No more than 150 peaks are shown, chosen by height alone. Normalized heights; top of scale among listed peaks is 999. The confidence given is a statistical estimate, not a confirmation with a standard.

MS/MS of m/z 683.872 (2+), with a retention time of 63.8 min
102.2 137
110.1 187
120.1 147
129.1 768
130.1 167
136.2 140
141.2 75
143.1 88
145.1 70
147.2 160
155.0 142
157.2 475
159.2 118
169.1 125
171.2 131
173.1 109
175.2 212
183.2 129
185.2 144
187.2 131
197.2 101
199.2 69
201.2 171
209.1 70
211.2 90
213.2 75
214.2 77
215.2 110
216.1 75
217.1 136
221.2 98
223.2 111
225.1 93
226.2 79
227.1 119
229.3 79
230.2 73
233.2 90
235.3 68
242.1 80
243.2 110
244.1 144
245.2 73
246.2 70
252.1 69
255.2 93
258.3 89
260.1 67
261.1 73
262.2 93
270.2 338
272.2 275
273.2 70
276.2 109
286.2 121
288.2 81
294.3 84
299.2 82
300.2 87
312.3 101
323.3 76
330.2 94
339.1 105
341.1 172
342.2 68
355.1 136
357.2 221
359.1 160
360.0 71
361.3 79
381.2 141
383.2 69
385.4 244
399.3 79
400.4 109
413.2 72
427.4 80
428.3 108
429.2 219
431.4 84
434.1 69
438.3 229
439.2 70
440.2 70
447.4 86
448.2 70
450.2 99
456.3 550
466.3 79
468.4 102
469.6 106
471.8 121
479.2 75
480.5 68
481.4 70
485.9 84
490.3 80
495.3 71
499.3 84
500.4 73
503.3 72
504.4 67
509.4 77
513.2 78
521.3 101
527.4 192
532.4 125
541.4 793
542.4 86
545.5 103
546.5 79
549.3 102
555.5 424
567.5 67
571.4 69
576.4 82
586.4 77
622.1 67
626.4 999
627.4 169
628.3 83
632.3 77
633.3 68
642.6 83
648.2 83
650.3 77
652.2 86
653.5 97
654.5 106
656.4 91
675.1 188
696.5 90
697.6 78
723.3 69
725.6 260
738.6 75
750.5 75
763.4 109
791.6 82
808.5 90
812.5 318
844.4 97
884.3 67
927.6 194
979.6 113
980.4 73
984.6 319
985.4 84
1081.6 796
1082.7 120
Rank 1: GVQ(deam)PGDSVAVALPR (firm)
Modifications: deamidation on Q3
Calculated mass: 1365.7252 Da
Matched intensity: 38%
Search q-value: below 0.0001
Measured neutral mass: 1365.729 Da
Fragment matches:
a2: 129.1
b2: 157.2
y1: 175.2
y2-NH3: 255.2
a3: 258.3
y2: 272.2
b3: 286.2
b4: 383.2
y3: 385.4
y4: 456.3
a6: 527.4
y11++: 541.4
y5: 555.5
y6: 626.4
y6 isotope: 627.4
p-H2O++: 675.1
y7: 725.6
y8: 812.5
y9: 927.6
y10: 984.6
y10 isotope: 985.4
y11: 1081.6
y11 isotope: 1082.7

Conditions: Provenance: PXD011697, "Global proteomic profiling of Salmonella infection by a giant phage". Sample species: Salmonella phage SPN3US. Cells pelleted, boiled in SDS buffer, separated on 12% SDS-PAGE, each lane cut into six slices, reduced (TCEP), alkylated (iodoacetamide), trypsin digested in gel; HPLC-ESI-MS/MS on Orbitrap Fusion Lumos. Recorded for this sample: material: cells; medium: M9CA medium with glucose. Proteins were digested with trypsin. Instrument for these spectra: Orbitrap Fusion Lumos. Low-resolution MS/MS; allow 0.5 m/z on fragment masses.